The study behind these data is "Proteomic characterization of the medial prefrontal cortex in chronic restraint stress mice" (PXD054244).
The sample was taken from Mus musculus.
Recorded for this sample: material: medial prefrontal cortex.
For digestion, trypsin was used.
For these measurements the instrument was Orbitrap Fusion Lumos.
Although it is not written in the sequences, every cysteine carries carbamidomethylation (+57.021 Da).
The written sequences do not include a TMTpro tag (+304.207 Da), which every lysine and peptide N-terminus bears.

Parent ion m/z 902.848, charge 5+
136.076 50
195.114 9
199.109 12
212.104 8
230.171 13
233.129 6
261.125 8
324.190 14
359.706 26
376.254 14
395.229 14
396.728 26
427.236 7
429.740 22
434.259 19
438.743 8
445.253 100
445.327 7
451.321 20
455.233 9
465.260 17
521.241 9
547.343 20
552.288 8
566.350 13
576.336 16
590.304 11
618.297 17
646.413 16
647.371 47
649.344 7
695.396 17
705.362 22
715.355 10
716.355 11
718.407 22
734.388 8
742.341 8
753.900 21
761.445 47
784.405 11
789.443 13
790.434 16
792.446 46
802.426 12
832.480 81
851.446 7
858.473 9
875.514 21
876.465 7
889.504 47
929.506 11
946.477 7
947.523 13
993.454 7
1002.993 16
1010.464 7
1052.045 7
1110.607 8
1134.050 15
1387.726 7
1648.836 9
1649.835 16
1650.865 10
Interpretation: AAEAAASAYYNPGNPHNVYMPTSQPPPPPYYPPEDK
Assignment confidence: probable
Modifications: only the fixed ones | Chemical formula: C194[13C]14H299N45[15N]4O61S | Matched intensity: 54% | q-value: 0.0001 | From protein: WW domain-binding protein 2 (Wbp2, P97765) | Protein positions: 223-258
Explained peaks:
ion	m/z
y5^2	445.253
imm Y	136.076
y5	889.504
b4	647.371
y4	792.446
y4^2	396.728
y9^2	705.362
b5	718.407
y10^2	753.900
y1	451.321
int PPPYY	618.297
y3	695.396
b3	576.336
b1	376.254
b6	789.443
b8	947.523
y2	566.350
y11^2	802.426
int PT	199.109
b8-18	929.506
int PP	195.114
int PPYY	521.241
int PPPY	455.233
b7-18	858.473
int PPPPY	552.288
int NP	212.104
int PHNVYM	742.341
int PY	261.125
int PY-28	233.129